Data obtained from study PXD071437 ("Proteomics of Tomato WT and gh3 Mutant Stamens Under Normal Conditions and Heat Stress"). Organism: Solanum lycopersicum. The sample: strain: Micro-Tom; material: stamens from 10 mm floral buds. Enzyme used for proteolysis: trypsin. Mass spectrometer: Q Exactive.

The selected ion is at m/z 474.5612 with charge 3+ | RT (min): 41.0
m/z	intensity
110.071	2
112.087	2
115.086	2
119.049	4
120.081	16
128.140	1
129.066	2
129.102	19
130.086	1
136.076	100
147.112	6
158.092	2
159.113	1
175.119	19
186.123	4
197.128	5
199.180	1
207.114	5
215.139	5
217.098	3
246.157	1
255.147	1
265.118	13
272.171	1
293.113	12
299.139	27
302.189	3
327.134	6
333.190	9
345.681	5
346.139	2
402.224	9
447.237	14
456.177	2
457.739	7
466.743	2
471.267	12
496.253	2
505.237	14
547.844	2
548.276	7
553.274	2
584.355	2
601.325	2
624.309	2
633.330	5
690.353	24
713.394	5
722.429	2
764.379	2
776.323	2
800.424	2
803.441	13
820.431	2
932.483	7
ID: YYYEIGKGDSAR 0.99
PTMs: none; Elemental formula: C64H92N16O21; Precursor error: -0.4 ppm; Matched intensity: 69%; Bonds covered: 9 of 11; Protein match: Purple acid phosphatase (LOC101261339, A0A3Q7I0P8); Taxon: Solanum lycopersicum; Measured neutral mass: 1420.662 Da; Order not shown by the fragments: G8-D9
Peak labels: 112.087 = immonium R-17, 136.076 = immonium Y, 158.092 = y1-17, 175.119 = y1, 186.123 = internal GK, 246.157 = y2, 265.118 = internal YE-28, 293.113 = internal YE, 299.139 = a2, 327.134 = b2, 333.190 = y3, 345.681 = y7^2, 402.224 = y8^2, 456.177 = internal YYE, 457.739 = y9-18^2, 466.743 = y9^2, 505.237 = y5, 548.276 = y10^2, 633.330 = y6, 690.353 = y7, 803.441 = y8, 932.483 = y9